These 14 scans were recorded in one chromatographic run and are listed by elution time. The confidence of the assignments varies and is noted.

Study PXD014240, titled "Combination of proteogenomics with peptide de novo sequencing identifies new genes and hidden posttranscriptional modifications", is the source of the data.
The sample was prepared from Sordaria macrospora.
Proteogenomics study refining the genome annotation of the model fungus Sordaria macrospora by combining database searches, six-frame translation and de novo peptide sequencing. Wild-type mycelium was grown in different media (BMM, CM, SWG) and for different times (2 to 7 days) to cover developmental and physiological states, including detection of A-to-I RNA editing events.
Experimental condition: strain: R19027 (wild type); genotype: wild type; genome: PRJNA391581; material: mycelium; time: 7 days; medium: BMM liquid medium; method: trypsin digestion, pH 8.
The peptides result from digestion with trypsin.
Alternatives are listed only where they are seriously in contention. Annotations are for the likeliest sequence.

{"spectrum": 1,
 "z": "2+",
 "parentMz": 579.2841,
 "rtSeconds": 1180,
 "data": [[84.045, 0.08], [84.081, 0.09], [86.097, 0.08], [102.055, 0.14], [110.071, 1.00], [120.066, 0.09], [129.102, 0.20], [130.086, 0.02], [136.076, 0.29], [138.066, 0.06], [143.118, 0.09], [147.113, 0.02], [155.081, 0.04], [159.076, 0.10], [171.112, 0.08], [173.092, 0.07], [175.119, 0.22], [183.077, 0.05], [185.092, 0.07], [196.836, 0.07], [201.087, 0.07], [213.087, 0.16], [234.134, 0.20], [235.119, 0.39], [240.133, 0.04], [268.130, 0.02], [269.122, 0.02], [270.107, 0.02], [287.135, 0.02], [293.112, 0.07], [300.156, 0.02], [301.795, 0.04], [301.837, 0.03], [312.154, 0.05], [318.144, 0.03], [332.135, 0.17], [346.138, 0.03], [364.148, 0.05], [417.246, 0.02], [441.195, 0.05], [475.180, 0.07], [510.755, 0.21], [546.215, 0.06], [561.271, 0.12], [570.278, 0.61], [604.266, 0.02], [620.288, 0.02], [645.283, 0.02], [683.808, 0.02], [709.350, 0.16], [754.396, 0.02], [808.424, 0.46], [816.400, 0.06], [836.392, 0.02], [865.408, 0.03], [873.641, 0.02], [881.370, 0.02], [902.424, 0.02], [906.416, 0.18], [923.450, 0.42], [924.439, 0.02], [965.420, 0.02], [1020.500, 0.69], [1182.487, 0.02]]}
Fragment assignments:
ion	m/z
y1 +R	175.119
y3 +IE	417.246
y5 +EY	709.350
y6 +V	808.424
y7 +D	923.450
y8 +P	1020.500
y8²⁺	510.755
b2 +HP	235.119
y2-NH3	287.135
y7-NH3	906.416
b3-H2O	332.135
b7-H2O	836.392
prec-H2O²⁺	570.278
internal PD-CO	185.092
internal PD	213.087
internal EY	293.112
internal PDV	312.154
internal PDVE	441.195
internal PDVEY	604.266
immonium E-H2O	84.045
immonium L/I	86.097
immonium E	102.055
immonium H	110.071
immonium Y	136.076
ID: HPDVEYIER
Confidence: high
Elemental formula: C51H76N14O17 | Share of listed intensity explained: 73% | Organism: Sordaria macrospora

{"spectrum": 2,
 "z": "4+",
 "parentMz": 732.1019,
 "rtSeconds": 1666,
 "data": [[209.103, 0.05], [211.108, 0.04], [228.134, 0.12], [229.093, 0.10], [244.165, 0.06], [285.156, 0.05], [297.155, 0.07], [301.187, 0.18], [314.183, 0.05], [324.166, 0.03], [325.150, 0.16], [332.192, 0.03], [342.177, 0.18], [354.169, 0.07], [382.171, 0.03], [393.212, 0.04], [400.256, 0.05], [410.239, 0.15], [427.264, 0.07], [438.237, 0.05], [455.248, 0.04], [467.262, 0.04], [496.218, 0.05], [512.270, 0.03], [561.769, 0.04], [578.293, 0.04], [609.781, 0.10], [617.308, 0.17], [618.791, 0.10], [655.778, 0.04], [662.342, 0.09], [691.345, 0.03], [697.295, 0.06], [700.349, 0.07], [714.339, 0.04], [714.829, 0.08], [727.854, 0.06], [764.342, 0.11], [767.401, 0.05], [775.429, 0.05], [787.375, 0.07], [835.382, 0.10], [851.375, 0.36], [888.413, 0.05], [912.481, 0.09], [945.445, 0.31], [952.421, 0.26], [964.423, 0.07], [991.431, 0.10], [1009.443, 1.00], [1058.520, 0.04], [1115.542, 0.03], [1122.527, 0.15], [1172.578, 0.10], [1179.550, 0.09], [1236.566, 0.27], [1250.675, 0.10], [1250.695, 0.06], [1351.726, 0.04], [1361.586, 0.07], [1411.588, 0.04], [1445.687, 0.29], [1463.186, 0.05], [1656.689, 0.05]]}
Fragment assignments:
ion	m/z
y3 +QGK	332.192
y6 +SKD	662.342
y7 +I	775.429
y8 +H	912.481
y11 +PLQ	1250.695
y12 +T	1351.726
b2 +HA	209.103
b6²⁺	354.169
b7 +Q	835.382
b8 +E	964.423
y3-H2O	314.183
y9-NH3²⁺	512.270
b12-NH3²⁺	697.295
b14-H2O	1656.689
ID: HAVFHDQETEDTYTPLQHISKDQGK with an M+1 precursor
Confidence: fairly high
Elemental formula: C127H190N36O44 | Share of listed intensity explained: 13% | Organism: Sordaria macrospora

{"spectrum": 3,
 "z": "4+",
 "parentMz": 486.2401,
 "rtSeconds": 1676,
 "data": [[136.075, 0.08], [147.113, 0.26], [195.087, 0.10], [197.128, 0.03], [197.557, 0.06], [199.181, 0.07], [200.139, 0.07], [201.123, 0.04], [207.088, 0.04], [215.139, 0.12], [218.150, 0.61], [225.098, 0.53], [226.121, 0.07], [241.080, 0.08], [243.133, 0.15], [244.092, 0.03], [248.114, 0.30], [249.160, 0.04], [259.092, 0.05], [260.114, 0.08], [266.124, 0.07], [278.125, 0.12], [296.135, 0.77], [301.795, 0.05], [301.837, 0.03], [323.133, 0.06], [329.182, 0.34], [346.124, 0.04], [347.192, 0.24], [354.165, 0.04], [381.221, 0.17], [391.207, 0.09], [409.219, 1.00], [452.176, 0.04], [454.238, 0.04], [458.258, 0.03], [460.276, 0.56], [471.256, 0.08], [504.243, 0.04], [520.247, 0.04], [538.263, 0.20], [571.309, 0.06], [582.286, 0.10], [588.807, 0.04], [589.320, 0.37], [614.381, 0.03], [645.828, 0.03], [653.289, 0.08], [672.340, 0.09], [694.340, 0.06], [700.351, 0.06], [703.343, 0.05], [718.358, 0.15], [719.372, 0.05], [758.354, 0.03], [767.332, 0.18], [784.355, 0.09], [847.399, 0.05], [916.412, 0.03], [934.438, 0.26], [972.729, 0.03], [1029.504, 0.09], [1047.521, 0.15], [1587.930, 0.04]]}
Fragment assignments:
ion	m/z
y1 +K	147.113
y2 +A	218.150
y3 +E	347.192
y4 +L	460.276
y5 +E	589.320
y6 +E	718.358
y7 +E	847.399
y8 +S	934.438
y9 +L	1047.521
b2 +HS	225.098
b3 +A	296.135
b4 +L	409.219
b5 +E	538.263
b6 +N[Deamidated]	653.289
b7 +N	767.332
y2-H2O	200.139
y2-NH3	201.123
y3-H2O	329.182
y5-H2O	571.309
y6-H2O	700.351
y9-H2O	1029.504
y13-H2O²⁺	758.354
b2-H2O	207.088
b3-H2O	278.125
b4-H2O	391.207
b5-H2O	520.247
a4	381.221
internal LE-CO	215.139
internal EE-H2O	241.080
internal LE	243.133
internal EE	259.092
internal SEE	346.124
internal KLSE	458.258
internal N[Deamidated]NKL	471.256
ID: HSALEN[Deamidated]NKLSEEELEAK
Confidence: medium
Could also be: HSALENN[Deamidated]KLSEEELEAK (very low)
Organism: Sordaria macrospora

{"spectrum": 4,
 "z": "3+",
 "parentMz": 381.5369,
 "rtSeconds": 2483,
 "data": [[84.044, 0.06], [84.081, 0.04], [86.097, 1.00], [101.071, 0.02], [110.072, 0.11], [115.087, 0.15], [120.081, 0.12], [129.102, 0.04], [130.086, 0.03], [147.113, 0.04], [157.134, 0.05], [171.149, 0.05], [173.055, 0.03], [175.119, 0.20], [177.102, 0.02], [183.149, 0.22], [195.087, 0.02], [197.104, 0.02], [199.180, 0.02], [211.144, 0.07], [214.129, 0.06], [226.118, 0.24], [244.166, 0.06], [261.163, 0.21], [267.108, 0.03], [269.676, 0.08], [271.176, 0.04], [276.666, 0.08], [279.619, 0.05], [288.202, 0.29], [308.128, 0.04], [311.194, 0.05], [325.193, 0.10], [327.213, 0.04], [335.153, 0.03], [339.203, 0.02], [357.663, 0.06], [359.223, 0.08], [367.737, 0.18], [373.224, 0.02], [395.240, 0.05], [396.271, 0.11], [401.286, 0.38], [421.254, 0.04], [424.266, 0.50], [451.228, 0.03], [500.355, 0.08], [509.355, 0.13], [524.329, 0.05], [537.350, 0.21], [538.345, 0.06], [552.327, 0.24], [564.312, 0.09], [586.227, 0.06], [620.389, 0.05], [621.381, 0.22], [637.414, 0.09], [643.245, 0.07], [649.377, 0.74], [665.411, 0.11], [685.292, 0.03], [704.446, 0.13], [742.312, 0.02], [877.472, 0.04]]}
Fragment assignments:
ion	m/z
y1 +R	175.119
y2 +L	288.202
y3 +I	401.286
y4 +V	500.355
y6 +GF	704.446
y7²⁺ +H	421.254
b2 +GN[Deamidated]	173.055
b6	643.245
b7 +V	742.312
y2-NH3	271.176
immonium E-H2O	84.044
immonium L/I	86.097
immonium H	110.072
immonium F	120.081
ID: GN[Deamidated]EHGFVILR
Confidence: high
Elemental formula: C51H79N15O15 | Share of listed intensity explained: 34% | Organism: Sordaria macrospora

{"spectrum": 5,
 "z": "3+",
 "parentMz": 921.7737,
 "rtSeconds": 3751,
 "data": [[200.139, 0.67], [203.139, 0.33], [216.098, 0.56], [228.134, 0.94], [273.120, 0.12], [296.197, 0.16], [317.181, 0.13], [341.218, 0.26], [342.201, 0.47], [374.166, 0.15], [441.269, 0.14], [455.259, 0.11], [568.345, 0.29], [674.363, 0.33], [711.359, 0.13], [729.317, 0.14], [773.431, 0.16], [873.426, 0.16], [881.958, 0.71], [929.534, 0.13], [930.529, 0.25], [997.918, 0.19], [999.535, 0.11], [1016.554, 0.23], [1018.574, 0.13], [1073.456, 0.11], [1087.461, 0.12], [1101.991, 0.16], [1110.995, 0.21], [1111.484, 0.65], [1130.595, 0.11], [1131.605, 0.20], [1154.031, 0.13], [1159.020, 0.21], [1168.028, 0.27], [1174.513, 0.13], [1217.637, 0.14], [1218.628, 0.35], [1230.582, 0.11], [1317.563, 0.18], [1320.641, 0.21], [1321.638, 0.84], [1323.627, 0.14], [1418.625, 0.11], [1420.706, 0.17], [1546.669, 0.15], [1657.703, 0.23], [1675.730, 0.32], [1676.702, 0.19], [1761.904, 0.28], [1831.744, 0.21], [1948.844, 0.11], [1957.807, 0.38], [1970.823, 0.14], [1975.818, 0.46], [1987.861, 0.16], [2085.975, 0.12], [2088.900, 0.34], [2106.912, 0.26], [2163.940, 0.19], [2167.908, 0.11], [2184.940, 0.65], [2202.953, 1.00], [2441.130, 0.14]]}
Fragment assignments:
ion	m/z
y2 +IA	203.139
y3 +N	317.181
y13	1217.637
b2 +SQ	216.098
b3 +G	273.120
b4 +T	374.166
b13	1317.563
b14 +T	1418.625
b15 +Q	1546.669
b16 +E	1675.730
b21	2106.912
b22 +G	2163.940
b23²⁺ +G	1110.995
b16-H2O	1657.703
b18-H2O	1831.744
b20-H2O	1975.818
b21-H2O	2088.900
b22-H2O²⁺	1073.456
b23-H2O	2202.953
b23-H2O²⁺	1101.991
b24-NH3²⁺	1159.020
internal GLG	228.134
internal LLN	341.218
ID: SQGTSQTSSSHTQTQESSSGLGGLLNIA
Confidence: fairly high
Elemental formula: C110H183N35O48 | Share of listed intensity explained: 40% | Organism: Sordaria macrospora

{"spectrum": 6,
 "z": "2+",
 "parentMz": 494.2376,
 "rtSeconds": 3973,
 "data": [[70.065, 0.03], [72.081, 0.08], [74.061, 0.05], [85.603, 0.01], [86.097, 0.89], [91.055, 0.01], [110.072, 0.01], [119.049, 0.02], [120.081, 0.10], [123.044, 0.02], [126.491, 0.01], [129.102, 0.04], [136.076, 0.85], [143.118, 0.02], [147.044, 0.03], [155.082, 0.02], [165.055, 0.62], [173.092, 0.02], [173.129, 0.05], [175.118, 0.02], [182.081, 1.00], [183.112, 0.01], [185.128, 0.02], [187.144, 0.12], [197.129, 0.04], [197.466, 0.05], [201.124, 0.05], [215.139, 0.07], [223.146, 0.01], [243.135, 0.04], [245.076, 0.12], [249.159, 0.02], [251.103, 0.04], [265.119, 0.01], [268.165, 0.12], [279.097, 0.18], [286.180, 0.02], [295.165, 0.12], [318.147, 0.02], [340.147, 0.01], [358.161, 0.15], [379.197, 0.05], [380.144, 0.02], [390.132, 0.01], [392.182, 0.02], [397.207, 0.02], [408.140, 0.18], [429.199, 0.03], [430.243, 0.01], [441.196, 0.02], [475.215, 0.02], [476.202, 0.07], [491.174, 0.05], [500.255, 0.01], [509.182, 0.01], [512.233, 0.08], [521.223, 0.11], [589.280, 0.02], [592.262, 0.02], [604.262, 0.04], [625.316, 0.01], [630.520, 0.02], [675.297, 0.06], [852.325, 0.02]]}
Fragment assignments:
ion	m/z
y1 +Y	182.081
y2 +L	295.165
b2 +YD	279.097
b3 +E	408.140
b4 +L	521.223
b5 +A	592.262
b3-H2O	390.132
b6-H2O	675.297
a2	251.103
a3	380.144
internal AT-H2O	155.082
internal AT	173.092
internal LA	185.128
internal TL-CO	187.144
internal TL-H2O	197.129
internal TL	215.139
internal EL	243.135
internal DE	245.076
internal DEL-H2O	340.147
internal DEL	358.161
internal DELA	429.199
immonium T	74.061
immonium L/I	86.097
immonium Y	136.076
ID: YDELATLY
Confidence: high
Elemental formula: C46H66N8O16 | Share of listed intensity explained: 69% | Organism: Sordaria macrospora

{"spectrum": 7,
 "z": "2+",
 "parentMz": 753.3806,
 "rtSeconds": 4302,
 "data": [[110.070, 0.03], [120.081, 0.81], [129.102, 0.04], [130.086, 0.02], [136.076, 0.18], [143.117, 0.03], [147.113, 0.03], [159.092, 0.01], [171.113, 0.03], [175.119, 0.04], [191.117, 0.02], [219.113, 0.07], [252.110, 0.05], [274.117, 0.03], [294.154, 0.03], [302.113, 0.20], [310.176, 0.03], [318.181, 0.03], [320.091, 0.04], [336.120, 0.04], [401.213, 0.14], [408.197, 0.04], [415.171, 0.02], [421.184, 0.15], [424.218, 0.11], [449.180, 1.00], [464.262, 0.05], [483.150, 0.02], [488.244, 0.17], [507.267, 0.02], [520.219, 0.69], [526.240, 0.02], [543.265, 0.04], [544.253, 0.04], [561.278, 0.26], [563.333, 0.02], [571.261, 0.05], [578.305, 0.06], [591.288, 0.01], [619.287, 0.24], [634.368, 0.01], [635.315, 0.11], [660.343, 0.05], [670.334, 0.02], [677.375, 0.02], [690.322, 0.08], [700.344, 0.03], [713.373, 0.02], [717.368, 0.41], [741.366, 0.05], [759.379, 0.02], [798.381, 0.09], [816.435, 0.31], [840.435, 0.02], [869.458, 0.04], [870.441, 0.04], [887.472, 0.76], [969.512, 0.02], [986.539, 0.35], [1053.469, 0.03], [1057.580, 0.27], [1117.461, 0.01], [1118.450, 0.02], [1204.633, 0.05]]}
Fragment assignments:
ion	m/z
y1 +K	147.113
y2 +Y	310.176
y3 +N	424.218
y4 +H	561.278
y5 +V	660.343
y6 +G	717.368
y7 +V	816.435
y8 +A	887.472
y9 +V	986.539
y10 +A	1057.580
b3 +GD[Dehydrated]F	302.113
b4 +F	449.180
b5 +A	520.219
b6 +V	619.287
b7 +A	690.322
y1-H2O	129.102
y1-NH3	130.086
y4-H2O	543.265
y4-NH3	544.253
y6-NH3	700.344
y8-NH3	870.441
y9-NH3	969.512
a3	274.117
a4	421.184
a6	591.288
internal AV-CO	143.117
internal AV	171.113
internal FA-CO	191.117
internal FA	219.113
internal HN	252.110
internal GVH	294.154
internal FAV	318.181
internal GVHN	408.197
internal HNY	415.171
immonium H	110.070
immonium F	120.081
immonium Y	136.076
ID: GD[Dehydrated]FFAVAVGVHNYK
Confidence: fairly high
Elemental formula: C72H100N18O18 | Share of listed intensity explained: 85% | Organism: Sordaria macrospora

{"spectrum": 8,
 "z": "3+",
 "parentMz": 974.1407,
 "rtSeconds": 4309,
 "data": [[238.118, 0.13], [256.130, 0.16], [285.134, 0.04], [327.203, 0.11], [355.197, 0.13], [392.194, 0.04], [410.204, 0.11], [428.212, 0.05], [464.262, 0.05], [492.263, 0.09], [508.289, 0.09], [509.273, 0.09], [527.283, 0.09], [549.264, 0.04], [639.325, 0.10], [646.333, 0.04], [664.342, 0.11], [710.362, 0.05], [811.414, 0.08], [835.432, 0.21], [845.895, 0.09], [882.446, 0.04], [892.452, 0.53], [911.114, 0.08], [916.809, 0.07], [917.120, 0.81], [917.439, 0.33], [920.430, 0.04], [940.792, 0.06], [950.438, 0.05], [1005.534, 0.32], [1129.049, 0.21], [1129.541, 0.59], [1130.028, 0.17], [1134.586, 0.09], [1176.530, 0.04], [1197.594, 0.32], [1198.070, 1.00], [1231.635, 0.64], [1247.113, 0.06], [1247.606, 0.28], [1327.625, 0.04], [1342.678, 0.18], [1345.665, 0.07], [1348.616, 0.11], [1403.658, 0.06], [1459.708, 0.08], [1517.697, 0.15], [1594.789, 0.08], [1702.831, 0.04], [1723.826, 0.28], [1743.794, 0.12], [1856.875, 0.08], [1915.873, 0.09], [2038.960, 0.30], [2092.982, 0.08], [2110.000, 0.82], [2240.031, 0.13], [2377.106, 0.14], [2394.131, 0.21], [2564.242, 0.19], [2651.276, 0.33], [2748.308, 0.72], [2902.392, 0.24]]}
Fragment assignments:
ion	m/z
y4	508.289
y7 +PTE	835.432
y8 +G	892.452
y9 +L	1005.534
y10 +E	1134.586
y11 +P	1231.635
y12 +N	1345.665
y13 +N	1459.708
y15 +E[Cation:Na]I	1723.826
y18 +SLD	2038.960
y19 +A	2110.000
y20²⁺ +F	1129.049
y21 +H	2394.131
y22²⁺ +V	1247.113
y23 +A	2564.242
y24 +S	2651.276
y25 +P	2748.308
b5	428.212
b6 +V	527.283
b7 +H	664.342
b8 +F	811.414
b9 +A	882.446
b12 +SLD	1197.594
b13 +E[Cation:Na]	1348.616
b18	1915.873
y19-NH3	2092.982
y20-NH3	2240.031
y21-NH3	2377.106
b5-H2O	410.204
b6-H2O	509.273
b7-H2O	646.333
b23-H2O²⁺	1198.070
internal APS-H2O	238.118
internal APS	256.130
internal HF	285.134
internal PSAV	355.197
internal PSAVHF	639.325
ID: TAPSAVHFASLDEINNPELGPTELYGR and a sodium ion in place of a proton (+21.982 Da), position not fixed by the fragments
Confidence: fairly high
Organism: Sordaria macrospora

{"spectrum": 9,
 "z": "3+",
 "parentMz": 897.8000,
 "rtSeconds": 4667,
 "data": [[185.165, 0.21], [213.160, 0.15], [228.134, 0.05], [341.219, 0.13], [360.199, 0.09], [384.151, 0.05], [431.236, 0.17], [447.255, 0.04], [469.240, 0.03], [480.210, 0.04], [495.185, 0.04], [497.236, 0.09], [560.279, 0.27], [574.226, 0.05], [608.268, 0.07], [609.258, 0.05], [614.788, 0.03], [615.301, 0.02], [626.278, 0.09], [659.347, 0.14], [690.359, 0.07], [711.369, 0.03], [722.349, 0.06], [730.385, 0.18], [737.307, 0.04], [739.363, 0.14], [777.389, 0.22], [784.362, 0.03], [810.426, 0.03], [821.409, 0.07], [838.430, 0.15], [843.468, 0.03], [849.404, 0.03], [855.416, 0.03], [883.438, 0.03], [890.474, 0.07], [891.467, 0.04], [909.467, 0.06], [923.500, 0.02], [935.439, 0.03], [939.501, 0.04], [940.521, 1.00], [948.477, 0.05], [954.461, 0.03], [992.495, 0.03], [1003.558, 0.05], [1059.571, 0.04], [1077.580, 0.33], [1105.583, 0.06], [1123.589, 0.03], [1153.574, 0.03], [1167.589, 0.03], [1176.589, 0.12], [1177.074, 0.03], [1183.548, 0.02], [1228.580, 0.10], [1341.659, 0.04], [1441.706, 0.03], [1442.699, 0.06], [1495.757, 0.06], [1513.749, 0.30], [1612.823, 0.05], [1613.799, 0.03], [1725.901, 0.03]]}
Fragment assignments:
ion	m/z
y3 +GQR	360.199
y4 +A	431.236
y5 +E	560.279
y6 +V	659.347
y7 +A	730.385
y8 +I	843.468
y9 +P	940.521
y10 +H	1077.580
y11 +C[Trioxidation]	1228.580
y11²⁺	614.788
y12 +L	1341.659
y13 +T	1442.699
y14 +A	1513.749
y15 +V	1612.823
y16 +L	1725.901
b2 +IV	213.160
b3 +Q	341.219
y9-NH3	923.500
y10-H2O	1059.571
b9-H2O	948.477
a2	185.165
internal VQ	228.134
internal PGDN	384.151
internal PGDNI	497.236
internal PGDNIE	626.278
ID: IVQPGDNIELVATLC[Trioxidation]HPIAVEAGQR
Confidence: fairly high
Elemental formula: C115H191N33O39S | Share of listed intensity explained: 64% | Organism: Sordaria macrospora

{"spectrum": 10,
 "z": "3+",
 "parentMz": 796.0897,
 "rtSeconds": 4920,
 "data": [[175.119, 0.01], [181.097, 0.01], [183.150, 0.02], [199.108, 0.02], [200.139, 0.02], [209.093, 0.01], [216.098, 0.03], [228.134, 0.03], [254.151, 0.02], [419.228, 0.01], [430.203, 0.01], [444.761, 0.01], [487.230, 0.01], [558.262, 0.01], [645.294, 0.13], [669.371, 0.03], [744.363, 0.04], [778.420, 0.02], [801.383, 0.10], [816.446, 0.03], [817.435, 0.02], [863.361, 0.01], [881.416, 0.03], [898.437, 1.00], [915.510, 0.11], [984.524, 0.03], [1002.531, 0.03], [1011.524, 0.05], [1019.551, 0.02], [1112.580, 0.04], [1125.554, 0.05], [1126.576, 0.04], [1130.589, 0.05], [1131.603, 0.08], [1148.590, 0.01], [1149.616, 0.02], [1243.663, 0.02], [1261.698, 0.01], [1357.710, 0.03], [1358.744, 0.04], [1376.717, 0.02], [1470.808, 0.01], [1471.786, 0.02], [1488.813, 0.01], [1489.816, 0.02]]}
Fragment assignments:
ion	m/z
y1 +R	175.119
y4 +TD[Dehydrated]G	430.203
y5 +Q	558.262
y6 +S	645.294
y7 +V	744.363
y8 +G	801.383
y9 +P	898.437
y10 +L	1011.524
y11 +N	1125.554
b11	1261.698
b13 +NL	1488.813
y9-NH3	881.416
b2-H2O	209.093
b4-H2O	419.228
b6-H2O	669.371
b7-H2O	816.446
b8-H2O	915.510
b9-H2O	1002.531
b10-H2O	1130.589
b12-H2O	1357.710
b13-H2O	1470.808
b13-NH3	1471.786
a2	199.108
internal IN-CO	200.139
internal SQ	216.098
internal IN	228.134
internal PGV	254.151
b13 M+1	1489.816
ID: EPPIIHFVSQINLPGVSQTD[Dehydrated]GR
Confidence: very low
Could also be: EPPIIHFVSQINLPGVSQT[Dehydrated]DGR (very low)

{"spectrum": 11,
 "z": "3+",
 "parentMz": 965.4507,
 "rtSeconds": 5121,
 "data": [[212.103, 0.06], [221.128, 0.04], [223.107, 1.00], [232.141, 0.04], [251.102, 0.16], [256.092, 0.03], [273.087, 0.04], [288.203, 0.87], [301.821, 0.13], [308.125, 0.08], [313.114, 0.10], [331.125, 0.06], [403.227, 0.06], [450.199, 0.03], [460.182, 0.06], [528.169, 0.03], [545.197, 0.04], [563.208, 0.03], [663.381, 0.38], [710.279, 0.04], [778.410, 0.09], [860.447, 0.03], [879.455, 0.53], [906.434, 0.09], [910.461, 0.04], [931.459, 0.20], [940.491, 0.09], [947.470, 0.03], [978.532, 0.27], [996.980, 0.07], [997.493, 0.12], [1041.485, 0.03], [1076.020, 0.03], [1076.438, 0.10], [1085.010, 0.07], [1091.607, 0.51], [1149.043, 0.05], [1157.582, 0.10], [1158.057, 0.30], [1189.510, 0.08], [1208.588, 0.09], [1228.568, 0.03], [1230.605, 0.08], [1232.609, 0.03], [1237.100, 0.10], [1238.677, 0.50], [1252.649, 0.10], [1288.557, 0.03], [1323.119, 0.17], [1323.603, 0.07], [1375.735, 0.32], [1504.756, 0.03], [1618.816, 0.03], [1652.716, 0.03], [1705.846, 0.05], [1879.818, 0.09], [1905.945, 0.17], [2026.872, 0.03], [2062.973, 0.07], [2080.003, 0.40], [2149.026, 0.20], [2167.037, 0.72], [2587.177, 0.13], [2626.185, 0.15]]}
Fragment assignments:
ion	m/z
y2 +LR	288.203
y3 +D	403.227
y5 +FL	663.381
y6 +D	778.410
y7 +T	879.455
y8 +V	978.532
y9 +L	1091.607
y10 +F	1238.677
y11 +H	1375.735
y13 +N[Deamidated]Q	1618.816
y14 +S	1705.846
y15²⁺ +N	910.461
y17²⁺ +SS	997.493
y20²⁺ +FSS	1158.057
y21²⁺ +T	1208.588
y22²⁺ +G	1237.100
y23 +N	2587.177
b2 +SY	251.102
b3 +G	308.125
y18-H2O	2062.973
y19-NH3²⁺	1076.020
y20-H2O²⁺	1149.043
y22-NH3²⁺	1228.568
y24-H2O	2626.185
b6-NH3	563.208
b7-NH3	710.279
a2	223.107
internal SN[Deamidated]Q-H2O	313.114
internal SN[Deamidated]Q	331.125
ID: SYGNGTFSSSSNSN[Deamidated]QHFLVTDFLDLR
Confidence: low
Could also be: SYGNGTFSSSSNSNQ[Deamidated]HFLVTDFLDLR (very low)
Organism: Sordaria macrospora

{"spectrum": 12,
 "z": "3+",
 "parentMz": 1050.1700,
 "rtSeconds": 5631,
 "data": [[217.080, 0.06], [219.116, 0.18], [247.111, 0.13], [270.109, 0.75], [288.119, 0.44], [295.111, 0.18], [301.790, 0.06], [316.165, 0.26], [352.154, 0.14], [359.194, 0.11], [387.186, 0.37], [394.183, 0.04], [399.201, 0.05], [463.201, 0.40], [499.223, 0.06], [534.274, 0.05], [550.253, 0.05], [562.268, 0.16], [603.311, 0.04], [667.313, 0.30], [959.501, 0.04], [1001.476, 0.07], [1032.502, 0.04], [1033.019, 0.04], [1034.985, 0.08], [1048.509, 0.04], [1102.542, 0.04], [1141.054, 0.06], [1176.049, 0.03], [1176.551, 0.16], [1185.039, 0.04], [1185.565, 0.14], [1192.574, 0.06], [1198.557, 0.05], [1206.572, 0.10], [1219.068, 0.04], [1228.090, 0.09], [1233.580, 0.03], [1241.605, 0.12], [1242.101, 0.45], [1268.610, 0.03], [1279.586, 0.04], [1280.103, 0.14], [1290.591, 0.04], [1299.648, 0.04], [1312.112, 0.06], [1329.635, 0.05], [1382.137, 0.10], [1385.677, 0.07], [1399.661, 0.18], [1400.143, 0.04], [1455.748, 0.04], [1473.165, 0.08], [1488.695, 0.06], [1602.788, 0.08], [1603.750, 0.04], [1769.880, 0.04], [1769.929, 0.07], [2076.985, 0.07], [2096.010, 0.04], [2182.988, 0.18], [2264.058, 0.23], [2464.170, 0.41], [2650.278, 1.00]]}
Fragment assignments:
ion	m/z
y3 +M[Oxidation]VS	352.154
y4 +F	499.223
y6 +PA	667.313
b2 +DT	217.080
b3 +A	288.119
b4 +V	387.186
b5 +Y	550.253
b13	1488.695
b19	2182.988
b21²⁺ +VS	1185.039
b22²⁺ +L	1241.605
b24 +PA	2650.278
y6-CH4SO	603.311
b3-H2O	270.109
b20-H2O	2264.058
b21-H2O²⁺	1176.049
b21-NH3²⁺	1176.551
b22-H2O	2464.170
a4	359.194
internal M[Oxidation]V-CO	219.116
internal M[Oxidation]V	247.111
internal FM[Oxidation]	295.111
internal PAF	316.165
internal PAFM[Oxidation]	463.201
internal PAFM[Oxidation]V	562.268
ID: DTAVYDTDFPILHNPRPDDVSLPAFM[Oxidation]VS
Confidence: fairly high
Elemental formula: C141H210N34O46S | Share of listed intensity explained: 68% | Organism: Sordaria macrospora

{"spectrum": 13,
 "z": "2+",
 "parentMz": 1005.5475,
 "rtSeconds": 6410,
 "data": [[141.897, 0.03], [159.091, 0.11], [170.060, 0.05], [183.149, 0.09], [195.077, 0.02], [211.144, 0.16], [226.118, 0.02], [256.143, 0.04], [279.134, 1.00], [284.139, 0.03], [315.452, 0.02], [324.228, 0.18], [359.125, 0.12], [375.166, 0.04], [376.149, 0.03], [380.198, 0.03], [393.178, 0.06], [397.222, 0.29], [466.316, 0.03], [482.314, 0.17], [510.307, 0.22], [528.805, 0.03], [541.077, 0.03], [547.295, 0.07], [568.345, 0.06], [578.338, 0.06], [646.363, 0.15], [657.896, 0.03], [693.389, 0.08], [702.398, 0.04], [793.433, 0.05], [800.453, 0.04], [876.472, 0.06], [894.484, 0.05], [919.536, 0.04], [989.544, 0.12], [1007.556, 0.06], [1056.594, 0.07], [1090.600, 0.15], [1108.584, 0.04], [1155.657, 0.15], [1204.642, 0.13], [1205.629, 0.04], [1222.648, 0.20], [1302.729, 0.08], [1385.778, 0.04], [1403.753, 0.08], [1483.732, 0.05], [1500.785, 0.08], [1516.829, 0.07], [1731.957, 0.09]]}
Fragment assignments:
ion	m/z
y2 +PY	279.134
y3 +N	393.178
y12	1403.753
y13 +P	1500.785
b2 +WP	284.139
b3 +L	397.222
b4 +L	510.307
b8	919.536
b9 +H	1056.594
b9²⁺	528.805
b10 +V	1155.657
b10²⁺	578.338
b11 +F	1302.729
b12²⁺ +T	702.398
b15 +LTN	1731.957
y3-H2O	375.166
y3-NH3	376.149
y13-NH3	1483.732
b12-H2O	1385.778
b12-H2O²⁺	693.389
b14-H2O²⁺	800.453
a2	256.143
a4	482.314
internal PL-CO	183.149
internal PL	211.144
internal PLL	324.228
internal PLAQH	547.295
internal PLAQHV	646.363
immonium W	159.091
ID: WPLLPLAQHVFTLTNPY
Confidence: high
Elemental formula: C99H144N22O23 | Share of listed intensity explained: 72% | Organism: Sordaria macrospora

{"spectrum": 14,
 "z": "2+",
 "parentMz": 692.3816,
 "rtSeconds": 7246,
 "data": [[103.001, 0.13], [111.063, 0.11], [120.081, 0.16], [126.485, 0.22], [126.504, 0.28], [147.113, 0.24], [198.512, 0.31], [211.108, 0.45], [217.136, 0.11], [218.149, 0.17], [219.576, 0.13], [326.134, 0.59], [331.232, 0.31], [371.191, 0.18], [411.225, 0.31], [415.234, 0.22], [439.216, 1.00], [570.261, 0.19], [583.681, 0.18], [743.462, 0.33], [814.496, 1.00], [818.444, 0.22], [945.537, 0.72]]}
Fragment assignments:
ion	m/z
y1 +K	147.113
y2 +A	218.149
y3 +L	331.232
y7	743.462
y8 +A	814.496
y9 +M	945.537
b2 +LN[Ammonia-loss]	211.108
b3 +D	326.134
b4 +L	439.216
b5 +M	570.261
a4	411.225
internal ADAL	371.191
ID: LN[Ammonia-loss]DLMADALILAK
Confidence: medium